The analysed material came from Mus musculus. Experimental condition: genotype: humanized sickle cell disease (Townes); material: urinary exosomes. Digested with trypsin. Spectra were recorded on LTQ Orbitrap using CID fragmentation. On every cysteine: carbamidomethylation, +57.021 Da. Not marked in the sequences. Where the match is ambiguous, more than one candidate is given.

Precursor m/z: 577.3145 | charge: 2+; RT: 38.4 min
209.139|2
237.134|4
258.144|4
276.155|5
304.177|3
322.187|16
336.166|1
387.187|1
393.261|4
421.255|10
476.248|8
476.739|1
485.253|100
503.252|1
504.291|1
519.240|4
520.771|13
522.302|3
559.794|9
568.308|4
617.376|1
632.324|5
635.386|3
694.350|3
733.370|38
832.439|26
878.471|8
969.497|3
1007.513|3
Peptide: IAHVTLNEEK (0.99)
Modifications: none
Organism: Mus musculus
Precursor neutral mass: 1152.614 Da
Interpreted peaks:
y2 276.155
y4 519.240
y5 632.324
y6 733.370
y7 832.439
y8 969.497
y8²⁺ 485.253
y9²⁺ 520.771
b3 322.187
b4 421.255
b5 522.302
b6 635.386
b8 878.471
b9 1007.513
y2-H2O 258.144
y3-H2O 387.187
y8-H2O²⁺ 476.248
y8-NH3²⁺ 476.739
b3-H2O 304.177
b5-H2O 504.291
b6-H2O 617.376
a4 393.261
parent-H2O²⁺ 568.308
internal HV-CO 209.139
internal HV 237.134